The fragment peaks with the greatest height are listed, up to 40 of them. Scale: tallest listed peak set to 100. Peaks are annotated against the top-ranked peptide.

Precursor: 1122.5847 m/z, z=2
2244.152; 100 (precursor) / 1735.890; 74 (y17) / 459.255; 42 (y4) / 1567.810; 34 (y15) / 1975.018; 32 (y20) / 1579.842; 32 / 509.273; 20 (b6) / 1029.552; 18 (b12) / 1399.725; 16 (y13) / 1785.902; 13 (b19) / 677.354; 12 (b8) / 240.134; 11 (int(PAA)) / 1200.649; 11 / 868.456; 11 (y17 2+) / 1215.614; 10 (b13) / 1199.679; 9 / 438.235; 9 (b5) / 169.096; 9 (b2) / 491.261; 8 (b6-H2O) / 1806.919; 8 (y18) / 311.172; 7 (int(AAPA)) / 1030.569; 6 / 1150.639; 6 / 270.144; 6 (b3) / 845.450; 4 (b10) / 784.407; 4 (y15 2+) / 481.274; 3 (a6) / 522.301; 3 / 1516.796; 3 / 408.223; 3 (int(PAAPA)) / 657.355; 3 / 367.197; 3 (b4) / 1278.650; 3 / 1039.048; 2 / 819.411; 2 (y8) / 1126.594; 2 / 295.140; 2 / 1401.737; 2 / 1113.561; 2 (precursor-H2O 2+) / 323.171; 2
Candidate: APTPAAPAPAPSWPLSSSVPSQK
Probability correct: 99%
Modifications: none | Precursor error: -1.7 ppm | Share of listed intensity explained: 84% | Bonds covered: 11 of 22 | Measured neutral mass: 2243.155 Da

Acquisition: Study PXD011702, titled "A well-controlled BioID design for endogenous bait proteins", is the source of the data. Species of origin: Homo sapiens. Experimental condition: strain: HCT116; material: cells; treatment: doxorubicin and biotin; dose: doxorubicin 1 µM; biotin 50 µM; time: 24 h; medium: McCoy's 5A with dialyzed FBS; extract: streptavidin enrichment of biotinylated proteins. Digestion protease: trypsin. Instrument used: Q Exactive. These are deconvoluted peaks, so an ion of higher charge, the precursor included, can appear at its 1+ m/z.